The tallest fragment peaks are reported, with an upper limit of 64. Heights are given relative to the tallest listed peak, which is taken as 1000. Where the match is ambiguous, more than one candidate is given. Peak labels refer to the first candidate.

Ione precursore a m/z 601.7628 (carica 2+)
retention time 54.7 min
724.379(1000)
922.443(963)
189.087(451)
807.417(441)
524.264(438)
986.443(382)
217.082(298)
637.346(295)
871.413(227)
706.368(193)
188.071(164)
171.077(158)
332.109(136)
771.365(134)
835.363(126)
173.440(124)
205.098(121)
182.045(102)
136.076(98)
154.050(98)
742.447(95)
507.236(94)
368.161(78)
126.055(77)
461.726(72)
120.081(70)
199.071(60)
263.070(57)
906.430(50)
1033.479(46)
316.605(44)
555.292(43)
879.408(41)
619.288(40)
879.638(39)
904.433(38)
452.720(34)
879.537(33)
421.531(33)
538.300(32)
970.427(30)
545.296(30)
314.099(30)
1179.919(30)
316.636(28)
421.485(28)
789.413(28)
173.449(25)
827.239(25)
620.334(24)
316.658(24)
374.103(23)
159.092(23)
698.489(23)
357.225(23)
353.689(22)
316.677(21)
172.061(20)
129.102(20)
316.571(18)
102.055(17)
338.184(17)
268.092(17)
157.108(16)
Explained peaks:
205.098  y(1)
368.161  y(2)
524.264  y(3)
637.346  y(4)
724.379  y(5)
871.413  y(6)
986.443  y(7)
217.082  b(2)
332.109  b(3)
835.363  b(7)
507.236  y(3)-NH3
706.368  y(5)-H2O
353.689  y(5)-H2O(2+)
807.417  y(6)-CH4SO
922.443  y(7)-CH4SO
199.071  b(2)-H2O
314.099  b(3)-H2O
771.365  b(7)-CH4SO
189.087  a(2)
263.070  internal DM(+15.99)
357.225  internal SIR
102.055  immonium E
136.076  immonium Y
159.092  immonium W
Candidate sequences:
#1 SEDM(+15.99)SIRYW 0.99
Calculated mass: 1201.5074 Da; Explained intensity: 75%; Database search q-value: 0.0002; From protein: TAF5-like RNA polymerase II p300/CBP-associated factor-associated factor 65 kDa subunit 5L (TAF5L, O75529); Species: Homo sapiens

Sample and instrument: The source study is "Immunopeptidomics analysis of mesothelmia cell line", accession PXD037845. Sample from Homo sapiens. The analysis was done without digesting the sample with a protease. Instrument: Orbitrap Fusion.